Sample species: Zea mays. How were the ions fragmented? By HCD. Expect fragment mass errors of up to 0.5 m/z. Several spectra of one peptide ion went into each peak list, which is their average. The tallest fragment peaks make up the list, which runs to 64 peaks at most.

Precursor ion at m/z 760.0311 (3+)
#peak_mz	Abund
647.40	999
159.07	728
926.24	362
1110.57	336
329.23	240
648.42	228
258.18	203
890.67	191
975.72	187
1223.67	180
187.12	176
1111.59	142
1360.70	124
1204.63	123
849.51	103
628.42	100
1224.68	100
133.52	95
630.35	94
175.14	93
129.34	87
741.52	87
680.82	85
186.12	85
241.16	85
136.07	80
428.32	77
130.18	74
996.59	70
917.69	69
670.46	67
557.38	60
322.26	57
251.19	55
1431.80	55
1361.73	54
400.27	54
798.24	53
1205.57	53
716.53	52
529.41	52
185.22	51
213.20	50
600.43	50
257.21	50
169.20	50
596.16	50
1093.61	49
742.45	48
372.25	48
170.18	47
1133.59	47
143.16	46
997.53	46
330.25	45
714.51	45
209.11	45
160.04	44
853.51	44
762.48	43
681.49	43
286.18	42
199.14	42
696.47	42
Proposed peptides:
1. AAWVAGQYAHINFSDPNNFR - confident
PTMs: none
Elemental formula: C104H144N30O29
Intensity explained: 67%
Backbone bonds with an ion: 14 of 19
Annotated peaks:
* 136.07 = immonium Y
* 143.16 = b2
* 159.07 = immonium W
* 175.14 = y1
* 322.26 = y2
* 329.23 = b3
* 400.27 = a4
* 428.32 = b4
* 630.35 = y5-NH3
* 647.40 = y5
* 648.42 = y5 isotope
* 680.82 = y11^2
* 716.53 = y12^2
* 762.48 = y6
* 849.51 = y7
* 890.67 = y15^2
* 926.24 = y16^2
* 975.72 = y17^2
* 996.59 = y8
* 997.53 = y8 isotope
* 1093.61 = y9-NH3
* 1110.57 = y9
* 1111.59 = y9 isotope
* 1223.67 = y10
* 1224.68 = y10 isotope
* 1360.70 = y11
* 1361.73 = y11 isotope
* 1431.80 = y12